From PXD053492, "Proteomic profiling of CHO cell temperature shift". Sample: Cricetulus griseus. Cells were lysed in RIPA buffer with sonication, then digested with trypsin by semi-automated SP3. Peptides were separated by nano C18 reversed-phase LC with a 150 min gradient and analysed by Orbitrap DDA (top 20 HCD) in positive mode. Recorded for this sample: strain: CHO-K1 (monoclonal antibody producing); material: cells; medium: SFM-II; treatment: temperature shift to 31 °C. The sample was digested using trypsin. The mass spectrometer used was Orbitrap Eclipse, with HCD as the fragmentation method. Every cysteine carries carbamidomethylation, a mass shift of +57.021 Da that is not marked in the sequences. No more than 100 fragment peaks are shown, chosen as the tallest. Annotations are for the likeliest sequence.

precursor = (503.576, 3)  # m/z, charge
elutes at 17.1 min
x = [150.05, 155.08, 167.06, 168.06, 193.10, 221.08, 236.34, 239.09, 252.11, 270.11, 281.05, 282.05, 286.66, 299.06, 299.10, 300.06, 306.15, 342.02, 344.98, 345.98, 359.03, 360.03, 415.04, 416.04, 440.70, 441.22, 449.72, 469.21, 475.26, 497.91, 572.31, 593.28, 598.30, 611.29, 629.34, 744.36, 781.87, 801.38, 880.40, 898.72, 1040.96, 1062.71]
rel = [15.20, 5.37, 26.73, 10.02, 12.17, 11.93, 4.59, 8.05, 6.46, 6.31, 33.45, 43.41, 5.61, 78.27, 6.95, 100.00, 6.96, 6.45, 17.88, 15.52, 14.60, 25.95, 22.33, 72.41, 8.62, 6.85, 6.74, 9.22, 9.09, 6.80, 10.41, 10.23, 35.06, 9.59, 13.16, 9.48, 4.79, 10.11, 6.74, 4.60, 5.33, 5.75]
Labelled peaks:
y6	629.34
y5	572.31
b5-H2O	593.28
y8	801.38
b5	611.29
y7	744.36
b9 2+	469.21
y4	475.26
b8 2+	440.70
b5 2+	306.15
precursor-NH3 3+	497.91
y9 2+	449.72
b8	880.40
y5 2+	286.66
Best candidate: HRESTPGDGPSVNR 90%
PTMs: none | Elemental formula: C60H97N23O23 | Calculated monoisotopic mass: 1507.7128 Da | Intensity explained: 17% | Residues the ladder does not order: H1-T5, S11-R14